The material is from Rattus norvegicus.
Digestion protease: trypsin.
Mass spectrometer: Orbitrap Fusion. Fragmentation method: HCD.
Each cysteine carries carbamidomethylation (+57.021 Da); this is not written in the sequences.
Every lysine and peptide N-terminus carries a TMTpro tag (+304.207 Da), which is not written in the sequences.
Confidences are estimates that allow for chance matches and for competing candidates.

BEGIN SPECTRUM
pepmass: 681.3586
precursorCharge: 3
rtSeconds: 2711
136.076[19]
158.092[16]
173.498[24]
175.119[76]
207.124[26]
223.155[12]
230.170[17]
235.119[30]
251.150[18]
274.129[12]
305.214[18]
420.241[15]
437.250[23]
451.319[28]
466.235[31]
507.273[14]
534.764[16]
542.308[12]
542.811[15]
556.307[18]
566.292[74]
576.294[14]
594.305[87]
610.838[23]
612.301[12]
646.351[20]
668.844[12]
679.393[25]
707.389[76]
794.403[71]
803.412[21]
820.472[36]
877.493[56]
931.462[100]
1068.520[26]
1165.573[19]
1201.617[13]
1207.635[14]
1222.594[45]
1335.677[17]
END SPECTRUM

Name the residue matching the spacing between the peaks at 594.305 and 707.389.
The distance between the peaks is 113.084, which fits the residue mass of leucine or isoleucine (L/I), 113.084.

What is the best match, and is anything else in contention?
DSSILGPHHLDEYVR - high, 99%

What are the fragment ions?
- 136.076: Imm-Y
- 158.092: y1-NH3
- 175.119: y1
- 207.124: int PH-CO
- 223.155: int HL-CO
- 235.119: int PH
- 251.150: int HL
- 305.214: intact tag
- 420.241: b1
- 437.250: y3
- 466.235: y7 2+
- 507.273: b2
- 534.764: y8 2+
- 556.307: b8 2+
- 566.292: y4
- 576.294: b3-H2O
- 594.305: b3
- 679.393: a4
- 707.389: b4
- 794.403: y6
- 803.412: b12 2+
- 820.472: b5
- 877.493: b6
- 931.462: y7
- 1068.520: y8
- 1165.573: y9
- 1222.594: y10
- 1335.677: y11